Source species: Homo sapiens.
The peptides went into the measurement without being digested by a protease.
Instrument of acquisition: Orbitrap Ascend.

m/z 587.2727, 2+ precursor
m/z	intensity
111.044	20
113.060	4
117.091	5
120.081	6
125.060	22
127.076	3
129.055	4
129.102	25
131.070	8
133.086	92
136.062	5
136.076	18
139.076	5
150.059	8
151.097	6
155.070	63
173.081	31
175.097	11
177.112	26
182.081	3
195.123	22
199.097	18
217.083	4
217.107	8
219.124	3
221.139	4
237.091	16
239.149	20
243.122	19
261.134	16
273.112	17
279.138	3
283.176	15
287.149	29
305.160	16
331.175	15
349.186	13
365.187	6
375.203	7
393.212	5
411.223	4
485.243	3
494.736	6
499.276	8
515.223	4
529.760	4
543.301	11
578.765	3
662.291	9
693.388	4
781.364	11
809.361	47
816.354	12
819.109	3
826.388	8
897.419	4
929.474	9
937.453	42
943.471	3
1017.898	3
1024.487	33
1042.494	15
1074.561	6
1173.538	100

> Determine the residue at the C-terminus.
It is methionine (M).

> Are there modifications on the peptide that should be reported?
No, none to report.

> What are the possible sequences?
DENRFFKSM
Posterior probability: 0.99

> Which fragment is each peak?
- immonium F, 120.081
- y1, 150.059
- a2, 217.083
- y2, 237.091
- y3, 365.187
- b4, 515.223
- y8^2, 529.760
- precursor-NH3^2, 578.765
- b5, 662.291
- a6, 781.364
- b6, 809.361
- y7, 929.474
- b7, 937.453
- b8, 1024.487
- precursor, 1173.538

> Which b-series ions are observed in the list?
b4, b5, b6, b7 and b8.

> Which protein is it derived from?
E3 ubiquitin-protein ligase TRIM31 (TRIM31, Q9BZY9), residues 304 to 312.